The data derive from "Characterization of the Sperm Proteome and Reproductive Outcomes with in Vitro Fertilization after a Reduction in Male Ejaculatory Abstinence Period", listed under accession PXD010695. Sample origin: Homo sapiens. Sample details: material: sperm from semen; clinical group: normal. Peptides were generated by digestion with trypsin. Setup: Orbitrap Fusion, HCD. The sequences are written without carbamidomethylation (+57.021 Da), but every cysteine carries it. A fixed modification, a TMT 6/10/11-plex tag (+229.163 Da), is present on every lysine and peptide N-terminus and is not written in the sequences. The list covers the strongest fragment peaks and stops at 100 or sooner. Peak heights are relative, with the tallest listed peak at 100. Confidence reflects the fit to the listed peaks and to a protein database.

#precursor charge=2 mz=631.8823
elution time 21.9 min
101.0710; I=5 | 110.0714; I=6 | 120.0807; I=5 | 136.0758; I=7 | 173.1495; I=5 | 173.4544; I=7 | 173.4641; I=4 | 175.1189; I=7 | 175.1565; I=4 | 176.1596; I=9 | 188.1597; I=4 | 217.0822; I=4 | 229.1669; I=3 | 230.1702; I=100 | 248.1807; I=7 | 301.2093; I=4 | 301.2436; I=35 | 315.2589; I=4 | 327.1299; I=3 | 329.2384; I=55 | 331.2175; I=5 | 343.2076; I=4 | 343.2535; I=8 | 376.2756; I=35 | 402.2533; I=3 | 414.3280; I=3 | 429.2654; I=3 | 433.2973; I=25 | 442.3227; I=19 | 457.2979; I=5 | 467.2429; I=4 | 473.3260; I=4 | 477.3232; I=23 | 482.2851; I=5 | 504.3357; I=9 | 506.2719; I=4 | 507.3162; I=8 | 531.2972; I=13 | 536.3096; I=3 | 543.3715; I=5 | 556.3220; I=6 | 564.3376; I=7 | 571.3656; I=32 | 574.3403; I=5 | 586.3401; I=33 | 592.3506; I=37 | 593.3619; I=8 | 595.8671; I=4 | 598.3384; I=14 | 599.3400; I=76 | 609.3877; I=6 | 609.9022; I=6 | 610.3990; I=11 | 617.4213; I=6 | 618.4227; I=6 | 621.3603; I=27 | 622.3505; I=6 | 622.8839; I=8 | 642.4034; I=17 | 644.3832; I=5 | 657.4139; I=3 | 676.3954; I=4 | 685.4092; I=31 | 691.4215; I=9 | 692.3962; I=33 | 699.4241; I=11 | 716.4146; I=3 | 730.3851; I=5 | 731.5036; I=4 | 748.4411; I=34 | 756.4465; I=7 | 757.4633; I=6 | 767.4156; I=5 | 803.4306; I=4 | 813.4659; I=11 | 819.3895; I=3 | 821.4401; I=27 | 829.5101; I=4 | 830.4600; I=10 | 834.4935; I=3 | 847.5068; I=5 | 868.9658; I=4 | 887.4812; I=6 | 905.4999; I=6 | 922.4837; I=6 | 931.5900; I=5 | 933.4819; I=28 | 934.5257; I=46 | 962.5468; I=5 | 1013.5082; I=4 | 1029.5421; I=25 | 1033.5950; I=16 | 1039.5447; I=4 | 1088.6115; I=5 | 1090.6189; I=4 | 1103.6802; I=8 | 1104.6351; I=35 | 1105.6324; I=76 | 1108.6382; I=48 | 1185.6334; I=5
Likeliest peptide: VLEAGMGK [almost certain]
Elemental formula: C50[13C]8H101N11[15N]2O15S
Calculated mass: 1261.7470 Da
Error: +2.4 ppm
Bonds covered: 7 of 7
Neutral mass: 1261.750 Da
Residues whose order the peaks leave open: none
Ion assignments: 230.1702 cleaved tag; 301.2436 a1; 329.2384 b1; 376.2756 y1; 414.3280 a2; 433.2973 y2; 442.3227 b2; 543.3715 a3; 564.3376 y3; 571.3656 b3; 621.3603 y4; 642.4034 b4; 692.3962 y5; 699.4241 b5; 803.4306 y6-H2O; 821.4401 y6; 830.4600 b6; 887.4812 b7; 934.5257 y7